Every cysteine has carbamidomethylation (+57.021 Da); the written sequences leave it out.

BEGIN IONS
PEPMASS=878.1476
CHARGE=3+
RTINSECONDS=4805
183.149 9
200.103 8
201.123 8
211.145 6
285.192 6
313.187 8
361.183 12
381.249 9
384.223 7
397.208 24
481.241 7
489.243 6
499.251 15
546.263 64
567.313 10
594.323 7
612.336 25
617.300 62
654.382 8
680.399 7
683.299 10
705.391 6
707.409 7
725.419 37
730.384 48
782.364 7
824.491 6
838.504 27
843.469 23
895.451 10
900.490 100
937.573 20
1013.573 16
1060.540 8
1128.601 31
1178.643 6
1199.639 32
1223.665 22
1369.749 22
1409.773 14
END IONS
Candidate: AGALADLLLVDGNPLADIGLIAGQGER (prob. 99%)
Modifications: none
Molecular formula: C115H194N32O38
Monoisotopic mass: 2631.4232 Da
Share of listed intensity explained: 87%
Protein match: Amidohydrolase family protein (H16_B1507, Q0K130)
Residues: 371-397
Taxon: Cupriavidus necator
Neutral mass: 2631.421 Da
Residues whose order the peaks leave open: A1-A3, D11-N13, P14-L15, G25-R27
Peak assignments:
| m/z | ion |
|---|---|
| 183.149 | internal-PL-CO |
| 200.103 | b3 |
| 211.145 | internal-PL |
| 285.192 | a4 |
| 313.187 | b4 |
| 361.183 | y3 |
| 384.223 | b5 |
| 397.208 | internal-PLAD |
| 481.241 | b6-H2O |
| 489.243 | y4 |
| 499.251 | b6 |
| 546.263 | y5 |
| 567.313 | internal-PLADIG |
| 594.323 | b7-H2O |
| 612.336 | b7 |
| 617.300 | y6 |
| 705.391 | y14²⁺ |
| 707.409 | b8-H2O |
| 725.419 | b8 |
| 730.384 | y7 |
| 838.504 | b9 |
| 843.469 | y8 |
| 900.490 | y9 |
| 937.573 | b10 |
| 1013.573 | y10 |
| 1128.601 | y11 |
| 1199.639 | y12 |
| 1223.665 | b13 |
| 1409.773 | y14 |

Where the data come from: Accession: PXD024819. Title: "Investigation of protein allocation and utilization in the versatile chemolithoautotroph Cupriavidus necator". The sample was obtained from Cupriavidus necator H16. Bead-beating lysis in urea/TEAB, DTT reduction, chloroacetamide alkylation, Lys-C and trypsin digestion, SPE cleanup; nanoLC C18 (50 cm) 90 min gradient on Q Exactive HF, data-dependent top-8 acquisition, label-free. Experimental condition: strain: H16 (DSM 428); genome: GCA_000009285.2; material: whole cells; setting: chemostat steady state; medium: minimal medium, ammonium limitation (fructose carbon source); dilution rate: 0.25 per hour. The enzyme used for digestion was trypsin. Spectra were recorded on Q Exactive HF using HCD fragmentation.